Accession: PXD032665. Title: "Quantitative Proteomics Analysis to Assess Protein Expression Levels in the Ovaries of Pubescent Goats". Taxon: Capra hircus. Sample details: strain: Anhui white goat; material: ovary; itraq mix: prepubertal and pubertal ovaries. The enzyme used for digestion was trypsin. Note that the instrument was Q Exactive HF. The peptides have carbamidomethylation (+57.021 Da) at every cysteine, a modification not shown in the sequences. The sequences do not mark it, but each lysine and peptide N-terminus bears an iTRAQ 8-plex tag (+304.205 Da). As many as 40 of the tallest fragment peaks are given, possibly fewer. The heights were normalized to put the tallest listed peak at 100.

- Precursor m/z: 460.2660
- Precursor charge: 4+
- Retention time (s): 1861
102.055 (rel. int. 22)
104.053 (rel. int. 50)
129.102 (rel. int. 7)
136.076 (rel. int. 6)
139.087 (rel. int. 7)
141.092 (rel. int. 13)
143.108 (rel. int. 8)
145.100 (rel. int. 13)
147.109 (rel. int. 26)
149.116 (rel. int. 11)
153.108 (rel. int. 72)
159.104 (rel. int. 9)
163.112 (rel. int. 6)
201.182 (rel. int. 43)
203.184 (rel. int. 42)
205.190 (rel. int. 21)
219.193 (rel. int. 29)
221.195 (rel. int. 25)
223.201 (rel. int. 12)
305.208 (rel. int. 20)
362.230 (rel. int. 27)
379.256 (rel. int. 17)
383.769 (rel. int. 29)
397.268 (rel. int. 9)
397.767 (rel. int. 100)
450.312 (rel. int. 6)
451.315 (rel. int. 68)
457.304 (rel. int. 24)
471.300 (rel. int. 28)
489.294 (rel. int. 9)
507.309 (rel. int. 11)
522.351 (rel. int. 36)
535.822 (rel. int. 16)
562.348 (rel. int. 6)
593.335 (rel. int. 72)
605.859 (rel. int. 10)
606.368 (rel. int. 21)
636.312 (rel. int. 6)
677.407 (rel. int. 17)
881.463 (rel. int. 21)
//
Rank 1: GKFEDMAK (prob. 0.99)
Mods: only the fixed ones | Error: -10.2 ppm | Explained intensity: 45% | Observed mass: 1837.035 Da | Order not fixed by the main ion series: none
Matched peaks: 397.767 = b2(2+); 593.335 = b5(2+); 451.315 = y1; 104.053 = imm(M); 522.351 = y2; 471.300 = b3(2+); 362.230 = b1; 102.055 = imm(E); 305.208 = tag ion; 535.822 = b4(2+)